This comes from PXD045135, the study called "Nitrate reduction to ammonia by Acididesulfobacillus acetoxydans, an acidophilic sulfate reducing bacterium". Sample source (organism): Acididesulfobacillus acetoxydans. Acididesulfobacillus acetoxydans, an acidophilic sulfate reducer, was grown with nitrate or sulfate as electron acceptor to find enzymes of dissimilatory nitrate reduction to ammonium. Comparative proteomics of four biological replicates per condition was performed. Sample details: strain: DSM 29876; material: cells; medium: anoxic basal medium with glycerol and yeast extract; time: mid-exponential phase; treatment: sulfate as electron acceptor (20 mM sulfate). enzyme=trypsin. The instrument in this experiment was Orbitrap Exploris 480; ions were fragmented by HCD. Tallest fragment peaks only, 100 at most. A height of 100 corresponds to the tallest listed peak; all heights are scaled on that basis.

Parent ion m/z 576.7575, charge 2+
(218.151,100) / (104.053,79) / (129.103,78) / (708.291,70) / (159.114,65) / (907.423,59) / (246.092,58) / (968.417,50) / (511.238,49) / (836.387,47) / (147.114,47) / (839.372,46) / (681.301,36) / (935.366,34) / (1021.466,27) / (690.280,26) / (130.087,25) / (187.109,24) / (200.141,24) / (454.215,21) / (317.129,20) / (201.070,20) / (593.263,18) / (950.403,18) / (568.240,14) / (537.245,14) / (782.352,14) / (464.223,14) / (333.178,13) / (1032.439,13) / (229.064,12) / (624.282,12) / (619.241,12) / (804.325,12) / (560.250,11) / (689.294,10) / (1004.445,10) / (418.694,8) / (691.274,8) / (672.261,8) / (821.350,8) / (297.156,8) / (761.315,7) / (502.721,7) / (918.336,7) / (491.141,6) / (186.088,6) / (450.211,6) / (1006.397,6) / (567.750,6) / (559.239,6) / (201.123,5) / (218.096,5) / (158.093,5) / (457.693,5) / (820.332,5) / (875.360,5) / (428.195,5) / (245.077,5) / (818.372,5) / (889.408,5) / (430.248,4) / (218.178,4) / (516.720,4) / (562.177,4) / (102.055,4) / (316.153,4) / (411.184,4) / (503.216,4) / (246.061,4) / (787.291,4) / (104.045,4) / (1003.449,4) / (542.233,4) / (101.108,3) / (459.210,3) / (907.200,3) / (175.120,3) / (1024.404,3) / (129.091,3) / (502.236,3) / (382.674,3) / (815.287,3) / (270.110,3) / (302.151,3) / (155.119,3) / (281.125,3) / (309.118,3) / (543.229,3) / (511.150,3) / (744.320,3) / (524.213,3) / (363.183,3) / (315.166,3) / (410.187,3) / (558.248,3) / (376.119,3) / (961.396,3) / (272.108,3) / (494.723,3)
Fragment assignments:
  147.114 y1
  218.151 y2
  333.178 y3
  464.223 y4
  593.263 y5
  708.291 y6
  836.387 y7
  418.694 y7 2+
  907.423 y8
  454.215 y8 2+
  1021.466 y9
  511.238 y9 2+
  246.092 b2
  317.129 b3
  560.250 b5
  689.294 b6
  820.332 b7
  935.366 b8
  1006.397 b9
  129.103 y1-H2O
  130.087 y1-NH3
  200.141 y2-H2O
  201.123 y2-NH3
  315.166 y3-H2O
  316.153 y3-NH3
  690.280 y6-H2O
  818.372 y7-H2O
  410.187 y7-NH3 2+
  889.408 y8-H2O
  1003.449 y9-H2O
  1004.445 y9-NH3
  502.236 y9-H2O 2+
  502.721 y9-NH3 2+
  229.064 b2-NH3
  428.195 b4-NH3
  543.229 b5-NH3
  672.261 b6-NH3
  918.336 b8-NH3
  218.096 a2
  567.750 parent-H2O 2+
  568.240 parent-NH3 2+
  158.093 int. NA-CO
  186.088 int. NA
  245.077 int. DE
  376.119 int. DEM
  101.108 immonium K
  102.055 immonium E
  104.053 immonium M
Best hit: MNAKDEMDAK
Chance of being right: 99%
Other contenders: none
Mods: none; Molecular formula: C45H77N13O18S2; Share of listed intensity explained: 67%; Backbone bonds with an ion: 9 of 9; Protein: Methyl-viologen-reducing hydrogenase, delta subunit (DEACI_4126, A0A8S0VYR2); Position in protein: 1-10; Species: Acididesulfobacillus acetoxydans; Observed mass: 1151.500 Da; Order not shown by the fragments: none